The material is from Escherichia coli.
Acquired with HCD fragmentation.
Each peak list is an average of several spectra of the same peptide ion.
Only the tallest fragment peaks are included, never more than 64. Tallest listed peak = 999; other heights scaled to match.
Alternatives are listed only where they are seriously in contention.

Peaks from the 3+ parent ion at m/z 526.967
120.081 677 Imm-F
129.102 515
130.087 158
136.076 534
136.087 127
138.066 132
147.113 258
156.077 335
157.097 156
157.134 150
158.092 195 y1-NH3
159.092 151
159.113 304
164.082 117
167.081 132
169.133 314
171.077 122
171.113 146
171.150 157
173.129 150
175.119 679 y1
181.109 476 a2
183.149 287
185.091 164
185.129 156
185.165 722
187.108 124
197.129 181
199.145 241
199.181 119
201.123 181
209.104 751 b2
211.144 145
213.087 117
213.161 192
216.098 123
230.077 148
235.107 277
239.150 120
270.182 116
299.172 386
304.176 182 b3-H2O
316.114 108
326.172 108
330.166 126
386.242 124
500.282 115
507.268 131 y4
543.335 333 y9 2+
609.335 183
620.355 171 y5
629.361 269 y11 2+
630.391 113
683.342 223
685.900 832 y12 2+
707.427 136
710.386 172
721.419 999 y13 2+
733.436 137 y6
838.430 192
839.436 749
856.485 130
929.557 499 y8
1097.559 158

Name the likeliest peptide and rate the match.
HAIGDRPVIIFNAR
Estimated confidence: 0.99

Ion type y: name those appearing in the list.
y1, y4, y5, y6, y8, y9, y11, y12 and y13.

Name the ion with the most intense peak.
m/z 721.419: y13 2+, the last 13 residues (AIGDRPVIIFNAR), charge 2+.